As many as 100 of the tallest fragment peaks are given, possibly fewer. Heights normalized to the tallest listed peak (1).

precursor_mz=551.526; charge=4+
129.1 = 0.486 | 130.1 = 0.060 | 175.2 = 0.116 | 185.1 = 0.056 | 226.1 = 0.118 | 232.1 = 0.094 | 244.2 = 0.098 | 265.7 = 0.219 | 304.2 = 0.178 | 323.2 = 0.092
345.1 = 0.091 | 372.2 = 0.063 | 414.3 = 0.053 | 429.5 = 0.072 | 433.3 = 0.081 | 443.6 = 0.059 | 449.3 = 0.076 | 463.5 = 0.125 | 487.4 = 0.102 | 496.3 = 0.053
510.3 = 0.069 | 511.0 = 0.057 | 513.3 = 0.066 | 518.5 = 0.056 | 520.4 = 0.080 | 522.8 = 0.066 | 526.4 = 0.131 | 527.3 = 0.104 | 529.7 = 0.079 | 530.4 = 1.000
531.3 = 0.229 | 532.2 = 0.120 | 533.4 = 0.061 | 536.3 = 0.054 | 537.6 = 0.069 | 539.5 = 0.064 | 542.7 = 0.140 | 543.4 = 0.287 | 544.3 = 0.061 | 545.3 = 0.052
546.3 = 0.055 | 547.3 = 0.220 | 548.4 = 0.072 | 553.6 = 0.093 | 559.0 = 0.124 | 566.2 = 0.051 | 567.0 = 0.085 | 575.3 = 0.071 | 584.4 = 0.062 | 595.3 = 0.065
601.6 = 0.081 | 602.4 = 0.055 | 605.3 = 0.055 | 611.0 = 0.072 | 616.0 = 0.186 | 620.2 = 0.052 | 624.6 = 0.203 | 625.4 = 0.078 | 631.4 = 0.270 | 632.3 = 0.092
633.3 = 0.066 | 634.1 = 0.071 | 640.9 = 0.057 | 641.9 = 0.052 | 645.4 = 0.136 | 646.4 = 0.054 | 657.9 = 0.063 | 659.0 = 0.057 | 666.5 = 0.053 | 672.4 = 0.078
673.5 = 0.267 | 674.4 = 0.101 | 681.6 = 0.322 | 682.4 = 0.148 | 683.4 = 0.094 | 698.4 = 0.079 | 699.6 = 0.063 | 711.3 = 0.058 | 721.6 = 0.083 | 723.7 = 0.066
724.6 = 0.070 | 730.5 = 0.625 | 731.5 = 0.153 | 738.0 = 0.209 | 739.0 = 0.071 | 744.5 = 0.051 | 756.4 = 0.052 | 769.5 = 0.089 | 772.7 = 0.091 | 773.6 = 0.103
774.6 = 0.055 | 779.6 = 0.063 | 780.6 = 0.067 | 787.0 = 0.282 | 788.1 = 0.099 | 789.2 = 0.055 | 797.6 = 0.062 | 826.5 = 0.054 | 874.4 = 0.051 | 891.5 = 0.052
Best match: EPEELDQLYLDDVNEIIR - 90%
Modified residues: none
Chemical formula: C96H151N23O36
Calculated monoisotopic mass: 2202.0692 Da
Matched intensity: 26%
Backbone bonds with an ion: 5 of 17
Protein match: Nuclear factor of activated T-cells, cytoplasmic 1 (NFATC1, O95644)
Position in protein: 916-933
Observed mass: 2202.075 Da
Peak annotations: y1 at 175.2 | y4 at 530.4 | y4^2 at 265.7 | y8^2 at 487.4 | y11^2 at 681.6 | b10^2 at 616.0 | b12^2 at 730.5 | precursor-H2O^4 at 547.3 | y4+i at 531.3

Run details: The sample under study is from Homo sapiens. Conditions of this sample: extract: on-bead tryptic digest of immunoprecipitate; method: Orbitrap Fusion. For digestion, trypsin was used. Fragmentation mode: HCD. Fragments were measured at unit resolution, so match them within 0.5 m/z.